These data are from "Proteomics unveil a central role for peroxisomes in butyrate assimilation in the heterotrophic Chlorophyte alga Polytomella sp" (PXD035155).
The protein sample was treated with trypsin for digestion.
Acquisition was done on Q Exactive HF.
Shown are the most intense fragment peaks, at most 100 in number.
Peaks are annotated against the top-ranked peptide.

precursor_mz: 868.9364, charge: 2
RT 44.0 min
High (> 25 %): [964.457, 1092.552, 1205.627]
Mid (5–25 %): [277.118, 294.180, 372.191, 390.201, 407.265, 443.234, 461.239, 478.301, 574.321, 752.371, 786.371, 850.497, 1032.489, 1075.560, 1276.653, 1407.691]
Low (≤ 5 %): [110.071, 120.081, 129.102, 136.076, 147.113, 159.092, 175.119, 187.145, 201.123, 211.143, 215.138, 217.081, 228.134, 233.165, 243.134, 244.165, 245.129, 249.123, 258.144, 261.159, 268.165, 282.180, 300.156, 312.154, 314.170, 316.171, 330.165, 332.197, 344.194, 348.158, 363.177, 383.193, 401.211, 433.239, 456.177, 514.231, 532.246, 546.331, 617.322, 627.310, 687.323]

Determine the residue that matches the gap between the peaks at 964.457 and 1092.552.
The spacing of 128.095 matches lysine (K), whose residue mass is 128.095.

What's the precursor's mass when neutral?
Mass (neutral) 1735.858 Da, computed as (m/z − 1.00728) × 2.

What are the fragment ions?
175.119 [y1] | 363.177 [y3] | 752.371 [y6] | 964.457 [y8] | 1092.552 [y9] | 1205.627 [y10] | 1276.653 [y11] | 1407.691 [y12] | 217.081 [b2] | 330.165 [b3] | 532.246 [b5] | 312.154 [b3-H2O] | 514.231 [b5-H2O] | 627.310 [b6-H2O] | 201.123 [internal-SI] | 233.165 [internal-LF-CO] | 245.129 [internal-IM] | 249.123 [internal-FE-CO] | 261.159 [internal-LF] | 277.118 [internal-FE] | 372.191 [internal-LFE-H2O] | 390.201 [internal-LFE] | 120.081 [Imm-F]

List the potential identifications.
ESIMALKPDLFEGMR
Match probability: 99%
Alternative assignments: none close

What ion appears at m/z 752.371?
The identity of the m/z 752.371 peak is y6: the last 6 residues (LFEGMR), charge 1+.

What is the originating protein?
Mitochondrial import receptor subunit TOM40 (PPAR00522_LOCUS12529, A0A7S0V429, Polytomella parva), residues 50 to 64.